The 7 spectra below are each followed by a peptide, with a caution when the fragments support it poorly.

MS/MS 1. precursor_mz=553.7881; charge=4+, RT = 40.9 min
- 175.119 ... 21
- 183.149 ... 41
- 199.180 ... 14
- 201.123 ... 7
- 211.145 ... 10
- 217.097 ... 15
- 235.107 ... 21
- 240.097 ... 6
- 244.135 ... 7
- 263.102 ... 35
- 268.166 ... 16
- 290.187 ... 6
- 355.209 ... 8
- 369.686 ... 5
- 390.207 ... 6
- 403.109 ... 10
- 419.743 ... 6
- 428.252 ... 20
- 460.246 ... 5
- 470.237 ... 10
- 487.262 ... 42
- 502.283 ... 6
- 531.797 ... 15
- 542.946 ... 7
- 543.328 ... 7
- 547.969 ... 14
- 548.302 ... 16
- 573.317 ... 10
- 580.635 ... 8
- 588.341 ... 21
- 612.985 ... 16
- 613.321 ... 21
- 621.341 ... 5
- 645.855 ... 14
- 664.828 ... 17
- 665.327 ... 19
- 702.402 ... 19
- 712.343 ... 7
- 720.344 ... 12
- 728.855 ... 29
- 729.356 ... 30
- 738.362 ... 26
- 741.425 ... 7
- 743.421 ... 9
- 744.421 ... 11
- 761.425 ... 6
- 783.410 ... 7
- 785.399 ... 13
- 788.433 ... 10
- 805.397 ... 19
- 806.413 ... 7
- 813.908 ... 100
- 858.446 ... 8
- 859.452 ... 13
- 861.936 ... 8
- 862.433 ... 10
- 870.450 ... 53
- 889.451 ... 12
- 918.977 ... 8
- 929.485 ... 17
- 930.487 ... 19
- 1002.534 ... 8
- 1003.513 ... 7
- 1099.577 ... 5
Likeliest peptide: FDIPLGLQGTRFD[+14.0157]NHPSQR
Certainty: low, 45%
Other candidates: FDIPLGLQGTR[+14.0157]FDNHPSQR, low, 40%
The site of the modification is ambiguous.
Interpreted peaks under the best match: y1 = 175.12, int IP-CO = 183.15, int IP = 211.15, a2 = 235.11, y4^2+ = 244.14, b2 = 263.10, int PLG = 268.17, y6^2+ = 369.69, y3 = 390.21, y4-NH3 = 470.24, y4 = 487.26, y14^3+ = 542.95, y15^3+ = 580.64, y16^3+ = 612.99, y16^3+ isotope = 613.32, y11^2+ = 664.83, y11^2+ isotope = 665.33, y12^2+ = 728.86, y12^2+ isotope = 729.36, y6 = 738.36, y13^2+ = 785.40, y14-NH3^2+ = 805.40, y14^2+ = 813.91, y15-NH3^2+ = 861.94, y15-NH3^2+ isotope = 862.43, y15^2+ = 870.45, y16^2+ = 918.98

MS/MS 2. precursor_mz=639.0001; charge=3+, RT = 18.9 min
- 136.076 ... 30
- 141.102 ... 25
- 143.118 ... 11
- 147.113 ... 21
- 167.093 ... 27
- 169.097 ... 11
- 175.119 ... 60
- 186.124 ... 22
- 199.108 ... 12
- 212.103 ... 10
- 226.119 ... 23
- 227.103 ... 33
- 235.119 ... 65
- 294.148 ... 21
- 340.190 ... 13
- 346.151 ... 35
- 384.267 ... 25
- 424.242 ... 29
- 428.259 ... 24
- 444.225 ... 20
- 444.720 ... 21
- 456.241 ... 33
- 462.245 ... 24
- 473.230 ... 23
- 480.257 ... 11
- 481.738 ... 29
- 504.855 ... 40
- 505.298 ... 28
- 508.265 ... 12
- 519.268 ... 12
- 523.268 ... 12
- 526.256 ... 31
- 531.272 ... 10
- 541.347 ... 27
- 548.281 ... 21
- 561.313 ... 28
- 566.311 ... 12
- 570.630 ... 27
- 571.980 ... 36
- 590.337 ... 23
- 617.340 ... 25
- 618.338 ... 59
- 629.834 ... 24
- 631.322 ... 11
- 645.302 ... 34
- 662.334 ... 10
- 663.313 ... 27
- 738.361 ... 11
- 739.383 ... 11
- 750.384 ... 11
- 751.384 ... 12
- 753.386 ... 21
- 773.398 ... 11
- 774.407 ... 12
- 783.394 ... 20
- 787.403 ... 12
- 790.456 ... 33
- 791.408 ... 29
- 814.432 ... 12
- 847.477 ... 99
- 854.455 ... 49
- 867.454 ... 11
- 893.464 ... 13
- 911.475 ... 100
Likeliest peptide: HPELADKNVPNLH[+57.0215]VM[+15.9949]K
Certainty: low, 60%
Other candidates: HPELADK[+57.0215]NVPNLHVM[+15.9949]K, very low, 5%
The site of the modification is ambiguous.
Interpreted peaks under the best match: y1 = 147.11, b2 = 235.12, y2 = 294.15, b3-H2O = 346.15, y7-CH4SO^2+ = 424.24, b8-H2O^2+ = 444.23, b8-NH3^2+ = 444.72, y7^2+ = 456.24, int PNLH[+57.0215] = 519.27, b5 = 548.28, y10-NH3^2+ = 618.34, b6-H2O = 645.30, b6 = 663.31, b13-NH3^2+ = 753.39, b7-H2O = 773.40, b7 = 791.41, y6 = 814.43, y7-CH4SO = 847.48, y7 = 911.48

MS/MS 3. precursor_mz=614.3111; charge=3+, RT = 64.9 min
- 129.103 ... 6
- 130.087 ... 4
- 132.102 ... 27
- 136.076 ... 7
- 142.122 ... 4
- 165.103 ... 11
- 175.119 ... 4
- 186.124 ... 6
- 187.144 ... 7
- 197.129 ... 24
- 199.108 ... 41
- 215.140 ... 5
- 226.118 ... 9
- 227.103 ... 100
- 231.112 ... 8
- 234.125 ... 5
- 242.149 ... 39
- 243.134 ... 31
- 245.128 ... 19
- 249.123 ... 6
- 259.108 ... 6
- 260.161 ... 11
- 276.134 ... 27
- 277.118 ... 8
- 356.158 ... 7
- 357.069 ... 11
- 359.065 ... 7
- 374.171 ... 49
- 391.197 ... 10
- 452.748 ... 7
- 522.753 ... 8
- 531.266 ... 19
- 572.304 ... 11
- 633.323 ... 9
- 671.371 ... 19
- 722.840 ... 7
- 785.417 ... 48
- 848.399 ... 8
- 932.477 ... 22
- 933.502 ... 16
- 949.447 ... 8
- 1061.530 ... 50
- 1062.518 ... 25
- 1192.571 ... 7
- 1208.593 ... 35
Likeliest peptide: LTGK[+57.0215]DVNFEFPEFQL
Certainty: low, 50%
Other candidates: LTGKD[+57.0215]VNFEFPEFQL, very low, 20%
The site of the modification is ambiguous.
Interpreted peaks under the best match: y1 = 132.10, a2 = 187.14, b2-H2O = 197.13, int PE-CO = 199.11, b2 = 215.14, int PE = 227.10, y2-H2O = 242.15, y2-NH3 = 243.13, int FP = 245.13, int FE-CO = 249.12, int FE-H2O = 259.11, y2 = 260.16, int FQ = 276.13, int FE = 277.12, int EFP-H2O = 356.16, int EFP = 374.17, b9-NH3^2+ = 522.75, b9^2+ = 531.27, b5 = 572.30, y5 = 633.32, b6 = 671.37, b7 = 785.42, b8 = 932.48, b9 = 1061.53, b10 = 1208.59

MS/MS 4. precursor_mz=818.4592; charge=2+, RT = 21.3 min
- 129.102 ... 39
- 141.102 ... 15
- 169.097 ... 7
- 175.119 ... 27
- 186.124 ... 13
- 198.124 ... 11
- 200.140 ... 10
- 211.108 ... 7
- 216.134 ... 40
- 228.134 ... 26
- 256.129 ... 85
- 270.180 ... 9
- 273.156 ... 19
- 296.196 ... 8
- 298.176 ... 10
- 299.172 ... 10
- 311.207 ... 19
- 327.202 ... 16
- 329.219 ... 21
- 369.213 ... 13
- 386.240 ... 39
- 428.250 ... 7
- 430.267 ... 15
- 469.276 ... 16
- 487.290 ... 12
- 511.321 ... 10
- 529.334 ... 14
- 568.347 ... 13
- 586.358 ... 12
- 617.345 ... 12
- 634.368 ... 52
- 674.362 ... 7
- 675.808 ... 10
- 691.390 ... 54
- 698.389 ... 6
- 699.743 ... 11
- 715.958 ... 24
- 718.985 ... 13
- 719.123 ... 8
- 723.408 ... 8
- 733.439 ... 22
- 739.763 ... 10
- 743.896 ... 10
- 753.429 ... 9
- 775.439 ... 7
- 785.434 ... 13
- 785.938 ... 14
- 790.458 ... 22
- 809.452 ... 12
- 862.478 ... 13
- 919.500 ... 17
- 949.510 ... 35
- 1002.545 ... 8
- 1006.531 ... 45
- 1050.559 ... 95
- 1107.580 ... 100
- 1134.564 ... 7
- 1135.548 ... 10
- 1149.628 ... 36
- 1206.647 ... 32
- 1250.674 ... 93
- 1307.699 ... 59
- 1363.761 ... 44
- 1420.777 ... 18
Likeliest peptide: [+57.0215]-SKITVTSEVPFSKR
Certainty: low, 45%
Other candidates: SK[+57.0215]ITVTSEVPFSKR, very low, 15%
The site of the modification is ambiguous.
Interpreted peaks under the best match: y1 = 175.12, int SK-H2O = 198.12, int SK = 216.13, b2-NH3 = 256.13, b2 = 273.16, b3-NH3 = 369.21, b3 = 386.24, b4-H2O = 469.28, b4 = 487.29, b5-H2O = 568.35, b5 = 586.36, y5-NH3 = 617.35, y5 = 634.37, y6 = 733.44, prec-H2O^2+ = 809.45, y7 = 862.48, y8 = 949.51, b9 = 1002.55, y9 = 1050.56, y10 = 1149.63, y11 = 1250.67, y12 = 1363.76

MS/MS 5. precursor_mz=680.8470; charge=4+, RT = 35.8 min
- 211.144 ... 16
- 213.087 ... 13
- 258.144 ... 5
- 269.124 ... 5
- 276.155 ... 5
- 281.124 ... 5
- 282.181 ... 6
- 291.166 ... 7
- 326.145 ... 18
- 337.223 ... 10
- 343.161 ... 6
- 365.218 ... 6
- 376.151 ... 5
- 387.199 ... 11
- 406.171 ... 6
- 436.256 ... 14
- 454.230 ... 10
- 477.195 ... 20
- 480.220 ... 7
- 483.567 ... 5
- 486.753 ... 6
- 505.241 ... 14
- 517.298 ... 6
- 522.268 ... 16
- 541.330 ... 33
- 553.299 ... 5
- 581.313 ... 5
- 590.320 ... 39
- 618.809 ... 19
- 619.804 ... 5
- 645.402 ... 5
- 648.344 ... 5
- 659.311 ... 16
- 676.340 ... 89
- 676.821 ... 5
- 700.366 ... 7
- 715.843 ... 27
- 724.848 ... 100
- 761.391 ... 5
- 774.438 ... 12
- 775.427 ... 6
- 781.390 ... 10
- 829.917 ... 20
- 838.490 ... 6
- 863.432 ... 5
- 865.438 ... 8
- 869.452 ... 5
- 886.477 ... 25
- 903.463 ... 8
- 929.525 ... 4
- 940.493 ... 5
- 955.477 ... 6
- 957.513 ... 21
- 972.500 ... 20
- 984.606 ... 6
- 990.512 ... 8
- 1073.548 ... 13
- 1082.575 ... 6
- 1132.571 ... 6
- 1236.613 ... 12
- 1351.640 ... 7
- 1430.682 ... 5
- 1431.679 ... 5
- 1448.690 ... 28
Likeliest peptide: unknown

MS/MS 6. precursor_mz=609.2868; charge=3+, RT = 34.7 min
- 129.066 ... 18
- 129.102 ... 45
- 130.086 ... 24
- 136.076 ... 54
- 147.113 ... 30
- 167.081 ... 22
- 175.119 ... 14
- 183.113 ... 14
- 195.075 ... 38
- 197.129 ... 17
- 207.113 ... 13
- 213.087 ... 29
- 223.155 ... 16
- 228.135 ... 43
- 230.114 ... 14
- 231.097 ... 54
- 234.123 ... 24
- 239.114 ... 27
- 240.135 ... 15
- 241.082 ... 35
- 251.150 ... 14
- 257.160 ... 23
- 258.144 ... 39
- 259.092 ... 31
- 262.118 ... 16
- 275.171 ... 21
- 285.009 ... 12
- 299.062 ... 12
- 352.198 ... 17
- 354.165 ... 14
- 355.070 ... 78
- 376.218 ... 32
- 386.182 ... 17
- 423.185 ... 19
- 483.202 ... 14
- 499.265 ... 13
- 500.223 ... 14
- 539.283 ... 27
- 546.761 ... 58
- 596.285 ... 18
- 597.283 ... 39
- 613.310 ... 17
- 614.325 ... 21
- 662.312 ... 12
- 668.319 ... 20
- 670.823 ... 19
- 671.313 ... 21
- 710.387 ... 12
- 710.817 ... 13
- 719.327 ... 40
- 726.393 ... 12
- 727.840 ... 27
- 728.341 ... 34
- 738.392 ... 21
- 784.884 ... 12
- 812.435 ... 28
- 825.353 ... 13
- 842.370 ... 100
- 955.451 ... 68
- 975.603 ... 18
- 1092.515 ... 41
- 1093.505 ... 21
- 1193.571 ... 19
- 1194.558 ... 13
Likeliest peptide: EELNFTHIC[+71.0371]EYTQK
Certainty: high, 90%
Other candidates: none
Molecular formula: C80H120N20O27S; Order not fixed by the main ion series: none
Interpreted peaks: y1-H2O = 129.10, y1-NH3 = 130.09, imm(Y) = 136.08, y1 = 147.11, int HI-CO = 223.16, int LN = 228.14, int TQ = 230.11, a2 = 231.10, int NF-CO = 234.12, int TH = 239.11, b2-H2O = 241.08, int HI = 251.15, y2-H2O = 257.16, y2-NH3 = 258.14, b2 = 259.09, int NF = 262.12, y2 = 275.17, int THI = 352.20, b3-H2O = 354.17, y3 = 376.22, int FTH = 386.18, int FTHI = 499.27, int NFTH = 500.22, y4 = 539.28, y8^2+ = 546.76, y9^2+ = 597.28, y10-NH3^2+ = 662.31, y5 = 668.32, y10^2+ = 670.82, y11-NH3^2+ = 719.33, y11^2+ = 727.84, y11^2+ isotope = 728.34, y6-NH3 = 825.35, y6 = 842.37, y7 = 955.45, y8 = 1092.52, y9 = 1193.57

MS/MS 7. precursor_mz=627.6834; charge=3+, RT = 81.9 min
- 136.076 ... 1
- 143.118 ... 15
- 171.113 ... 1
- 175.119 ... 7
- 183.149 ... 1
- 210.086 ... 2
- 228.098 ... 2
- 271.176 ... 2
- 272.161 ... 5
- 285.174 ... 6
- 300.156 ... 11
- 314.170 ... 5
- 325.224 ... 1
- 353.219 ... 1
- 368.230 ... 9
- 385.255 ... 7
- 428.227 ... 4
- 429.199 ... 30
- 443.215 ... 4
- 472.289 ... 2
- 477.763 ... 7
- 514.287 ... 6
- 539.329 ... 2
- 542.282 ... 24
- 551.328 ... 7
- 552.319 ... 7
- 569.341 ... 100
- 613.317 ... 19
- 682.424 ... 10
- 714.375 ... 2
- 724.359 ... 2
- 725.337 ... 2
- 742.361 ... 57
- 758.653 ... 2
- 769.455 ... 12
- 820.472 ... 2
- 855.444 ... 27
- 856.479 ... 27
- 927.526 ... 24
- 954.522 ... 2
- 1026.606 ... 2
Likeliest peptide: [+57.0215]-LEEIAELVASSLPSPLR
Certainty: high, 85%
Other candidates: none
Molecular formula: C83H141N21O28; Order not fixed by the main ion series: P15-L16
Interpreted peaks: a1 = 143.12, b1 = 171.11, y1 = 175.12, y2-NH3 = 271.18, a2 = 272.16, y5^2+ = 285.17, b2 = 300.16, int EIA = 314.17, y3-NH3 = 368.23, y3 = 385.26, b3 = 429.20, int EEIA = 443.22, y4 = 472.29, a4 = 514.29, b4 = 542.28, y5-H2O = 551.33, y5-NH3 = 552.32, y5 = 569.34, b5 = 613.32, y6 = 682.42, b6-H2O = 724.36, b6 = 742.36, y7 = 769.46, b7 = 855.44, y8 = 856.48, y9 = 927.53, b8 = 954.52

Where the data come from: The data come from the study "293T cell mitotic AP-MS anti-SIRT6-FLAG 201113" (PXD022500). Sample origin: Homo sapiens. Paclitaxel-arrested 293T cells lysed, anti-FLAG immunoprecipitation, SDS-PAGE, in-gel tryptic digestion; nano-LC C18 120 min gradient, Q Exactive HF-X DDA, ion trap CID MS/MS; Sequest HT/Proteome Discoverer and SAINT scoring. Conditions of this sample: strain: HEK293T; material: cells; treatment: paclitaxel (mitotic arrest); time: mitosis; medium: DMEM with 10% fetal bovine serum; extract: anti-FLAG immunoprecipitation, in-gel digest. Proteins were proteolysed with trypsin. Acquired with HCD fragmentation.